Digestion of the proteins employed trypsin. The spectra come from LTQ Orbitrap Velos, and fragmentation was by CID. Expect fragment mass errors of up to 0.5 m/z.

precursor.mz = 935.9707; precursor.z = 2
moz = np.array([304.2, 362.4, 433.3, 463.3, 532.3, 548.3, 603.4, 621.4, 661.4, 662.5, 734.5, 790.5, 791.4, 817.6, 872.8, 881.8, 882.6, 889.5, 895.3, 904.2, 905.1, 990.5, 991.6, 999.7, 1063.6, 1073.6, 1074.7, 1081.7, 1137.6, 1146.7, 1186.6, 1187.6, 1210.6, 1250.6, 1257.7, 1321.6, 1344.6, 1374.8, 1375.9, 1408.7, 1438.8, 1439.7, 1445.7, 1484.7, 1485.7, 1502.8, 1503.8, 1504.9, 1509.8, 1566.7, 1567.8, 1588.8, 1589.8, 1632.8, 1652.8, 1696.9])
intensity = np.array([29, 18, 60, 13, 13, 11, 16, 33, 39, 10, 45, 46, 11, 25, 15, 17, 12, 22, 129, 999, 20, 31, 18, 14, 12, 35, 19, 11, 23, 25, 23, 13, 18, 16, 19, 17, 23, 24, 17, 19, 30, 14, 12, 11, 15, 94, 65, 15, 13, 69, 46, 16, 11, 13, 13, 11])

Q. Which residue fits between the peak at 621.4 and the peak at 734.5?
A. The gap equals 113.1 and corresponds to leucine or isoleucine (L/I), which has a residue mass of 113.1.

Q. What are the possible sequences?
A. [+304.2054]-GTSALM[+15.9949]TVELDEER (99%)

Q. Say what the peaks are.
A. 304.2 is y2, 433.3 is y3, 548.3 is y4, 790.5 is y6, 889.5 is y7, 990.5 is y8, 1137.6 is y9, 621.4 is b4, 734.5 is b5, 1438.8 is b11, 1696.9 is b13, 791.4 is y6 M+1, 991.6 is y8 M+1, 1439.7 is b11 M+1

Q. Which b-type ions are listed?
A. b4, b5, b11 and b13.